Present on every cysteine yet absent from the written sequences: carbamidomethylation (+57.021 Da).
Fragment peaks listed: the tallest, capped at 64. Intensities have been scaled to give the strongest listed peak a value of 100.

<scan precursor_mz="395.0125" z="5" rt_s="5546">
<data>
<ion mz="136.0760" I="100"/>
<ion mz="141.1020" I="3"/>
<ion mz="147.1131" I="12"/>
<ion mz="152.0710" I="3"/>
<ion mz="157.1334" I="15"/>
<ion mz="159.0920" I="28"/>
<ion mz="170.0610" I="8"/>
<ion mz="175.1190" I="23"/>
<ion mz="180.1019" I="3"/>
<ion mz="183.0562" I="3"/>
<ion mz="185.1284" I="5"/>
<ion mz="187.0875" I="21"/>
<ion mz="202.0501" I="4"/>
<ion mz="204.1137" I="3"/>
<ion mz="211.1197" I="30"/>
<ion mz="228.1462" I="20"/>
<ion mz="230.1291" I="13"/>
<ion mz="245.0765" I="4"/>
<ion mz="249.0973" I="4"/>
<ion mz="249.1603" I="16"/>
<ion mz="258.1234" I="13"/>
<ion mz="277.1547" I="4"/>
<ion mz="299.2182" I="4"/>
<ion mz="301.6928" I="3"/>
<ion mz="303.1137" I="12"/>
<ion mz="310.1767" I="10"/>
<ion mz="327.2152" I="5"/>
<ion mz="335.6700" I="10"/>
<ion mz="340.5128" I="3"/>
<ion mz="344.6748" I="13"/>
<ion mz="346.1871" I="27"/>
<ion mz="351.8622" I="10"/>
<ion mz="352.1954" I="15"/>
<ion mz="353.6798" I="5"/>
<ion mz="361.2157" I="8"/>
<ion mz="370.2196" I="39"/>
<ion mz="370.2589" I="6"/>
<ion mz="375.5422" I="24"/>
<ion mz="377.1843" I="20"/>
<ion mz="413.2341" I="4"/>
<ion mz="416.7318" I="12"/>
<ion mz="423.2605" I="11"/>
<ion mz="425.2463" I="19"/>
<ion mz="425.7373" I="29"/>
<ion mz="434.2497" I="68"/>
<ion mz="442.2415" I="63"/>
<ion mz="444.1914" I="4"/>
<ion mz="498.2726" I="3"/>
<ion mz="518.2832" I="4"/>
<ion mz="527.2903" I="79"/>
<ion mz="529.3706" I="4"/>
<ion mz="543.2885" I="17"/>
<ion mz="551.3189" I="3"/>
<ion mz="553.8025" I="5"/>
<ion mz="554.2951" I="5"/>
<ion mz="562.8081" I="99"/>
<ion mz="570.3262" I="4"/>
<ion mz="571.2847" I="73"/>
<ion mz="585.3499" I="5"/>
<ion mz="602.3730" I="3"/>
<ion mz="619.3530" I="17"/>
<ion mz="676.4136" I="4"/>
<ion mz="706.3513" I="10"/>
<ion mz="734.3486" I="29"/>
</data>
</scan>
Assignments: 136.0760 = Y immonium | 157.1334 = int. LA-CO | 159.0920 = W immonium | 175.1190 = y1 | 185.1284 = int. LA | 211.1197 = b2-NH3 | 228.1462 = b2 | 230.1291 = int. AW-CO | 245.0765 = int. DE | 249.1603 = int. YL-CO | 258.1234 = int. AW | 277.1547 = int. YL | 299.2182 = a3 | 301.6928 = y5++ | 327.2152 = b3 | 351.8622 = y8+++ | 361.2157 = y6-H2O++ | 370.2196 = y6++ | 375.5422 = y9+++ | 413.2341 = y10+++ | 425.2463 = y7-H2O++ | 425.7373 = y7-NH3++ | 434.2497 = y7++ | 442.2415 = b4 | 518.2832 = y8-H2O++ | 527.2903 = y8++ | 543.2885 = a5 | 553.8025 = y9-H2O++ | 554.2951 = y9-NH3++ | 562.8081 = y9++ | 571.2847 = b5 | 585.3499 = y5-NH3 | 602.3730 = y5 | 619.3530 = y10++ | 706.3513 = a6 | 734.3486 = b6
Peptide call: ARVDEYLAWQHTGLRR
Probability correct: 0.99
Modifications: none
Chemical formula: C87H135N29O24
Monoisotopic mass: 1970.0235 Da
Explained intensity: 80%
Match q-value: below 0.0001
Residues whose order the peaks leave open: A1-R2, T12-R15

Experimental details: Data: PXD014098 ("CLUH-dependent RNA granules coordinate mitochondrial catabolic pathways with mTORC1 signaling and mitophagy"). Sample species: Mus musculus. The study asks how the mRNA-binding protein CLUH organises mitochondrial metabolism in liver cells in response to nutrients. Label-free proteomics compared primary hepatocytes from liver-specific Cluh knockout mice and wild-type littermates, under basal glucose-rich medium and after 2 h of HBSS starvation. Cleaved with trypsin. MS instrument: Q Exactive | fragmentation: HCD.